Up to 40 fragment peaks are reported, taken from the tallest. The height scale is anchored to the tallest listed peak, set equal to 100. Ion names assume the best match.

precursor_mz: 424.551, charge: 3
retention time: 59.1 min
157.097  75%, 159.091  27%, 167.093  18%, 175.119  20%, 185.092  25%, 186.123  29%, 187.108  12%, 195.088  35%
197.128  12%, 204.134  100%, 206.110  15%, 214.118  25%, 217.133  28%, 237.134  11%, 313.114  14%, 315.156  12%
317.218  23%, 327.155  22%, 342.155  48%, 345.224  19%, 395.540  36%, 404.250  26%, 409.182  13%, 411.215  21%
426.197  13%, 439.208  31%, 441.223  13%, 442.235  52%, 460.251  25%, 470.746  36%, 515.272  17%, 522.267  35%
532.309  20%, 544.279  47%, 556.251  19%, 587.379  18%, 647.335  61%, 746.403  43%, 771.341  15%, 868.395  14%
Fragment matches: 204.13 = y2, 317.22 = y3, 404.25 = y4, 532.31 = y5, 647.34 = y6, 746.40 = y7, 442.24 = y8 2+, 470.75 = y9 2+, 544.28 = y10 2+, 395.54 = y11 3+, 185.09 = b2, 868.40 = b8, 186.12 = y2-H2O, 187.11 = y2-NH3, 157.10 = a2, 167.09 = int GH-CO, 195.09 = int GH, 237.13 = int HV, 342.16 = int FGH, 409.18 = int GHVD, 439.21 = int PFGH, 441.22 = int FGHV
Peptide call: SPFGHVDQSIGK (confidence 0.99)
Chemical formula: C56H86N16O18; Monoisotopic mass: 1270.6306 Da; Matched intensity: 68%; Bond coverage: 10 of 11; Taxon: Ruegeria pomeroyi; Precursor neutral mass: 1270.631 Da; Residues the ladder does not order: G11-K12

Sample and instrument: Organisms in this study: Alteromonas macleodii and Ruegeria pomeroyi DSS-3. Experimental condition: strain: DSS-3; material: cells; medium: acetate. The protein sample was treated with trypsin for digestion. Tandem mass spectra were obtained on Orbitrap Fusion.